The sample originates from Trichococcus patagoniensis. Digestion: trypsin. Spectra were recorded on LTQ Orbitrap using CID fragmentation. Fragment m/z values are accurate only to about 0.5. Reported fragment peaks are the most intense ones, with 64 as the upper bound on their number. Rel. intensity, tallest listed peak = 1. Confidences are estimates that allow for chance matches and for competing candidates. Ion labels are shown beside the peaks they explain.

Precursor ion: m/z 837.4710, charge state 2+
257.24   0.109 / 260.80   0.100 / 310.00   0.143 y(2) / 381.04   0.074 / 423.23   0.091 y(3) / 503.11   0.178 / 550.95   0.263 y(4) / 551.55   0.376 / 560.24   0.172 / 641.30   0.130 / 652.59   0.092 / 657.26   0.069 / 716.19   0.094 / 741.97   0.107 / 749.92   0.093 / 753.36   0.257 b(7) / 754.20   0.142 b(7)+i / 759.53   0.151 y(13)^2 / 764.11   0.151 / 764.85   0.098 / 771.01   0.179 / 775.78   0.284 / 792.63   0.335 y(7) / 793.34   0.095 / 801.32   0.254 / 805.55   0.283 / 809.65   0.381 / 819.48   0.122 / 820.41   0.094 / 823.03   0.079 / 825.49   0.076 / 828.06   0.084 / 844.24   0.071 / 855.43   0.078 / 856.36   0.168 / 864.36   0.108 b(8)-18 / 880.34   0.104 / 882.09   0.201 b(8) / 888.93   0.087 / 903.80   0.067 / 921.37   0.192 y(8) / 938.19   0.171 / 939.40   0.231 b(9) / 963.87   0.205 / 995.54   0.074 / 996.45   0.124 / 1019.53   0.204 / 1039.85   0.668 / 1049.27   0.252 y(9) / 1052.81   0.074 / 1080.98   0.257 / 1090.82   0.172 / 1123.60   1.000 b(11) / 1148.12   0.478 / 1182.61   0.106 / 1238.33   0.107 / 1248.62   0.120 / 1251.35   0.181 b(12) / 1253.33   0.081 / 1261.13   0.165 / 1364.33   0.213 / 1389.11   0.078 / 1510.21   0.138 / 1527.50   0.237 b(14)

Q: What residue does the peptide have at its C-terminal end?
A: K, lysine.

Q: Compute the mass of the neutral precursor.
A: 1672.927 Da, which is the difference m/z − 1.00728 multiplied by 2.

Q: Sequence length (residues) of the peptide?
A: 15 residues long.

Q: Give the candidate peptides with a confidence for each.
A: GVQQLVQEGAIQLYK
Probability correct: 99%
Alternatives: nothing close

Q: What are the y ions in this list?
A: y2, y3, y4, y7, y8, y9 and y13.

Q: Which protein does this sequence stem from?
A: Peptide chain release factor 3 (prfC, A0A2T5IQZ9), residues 416 to 430.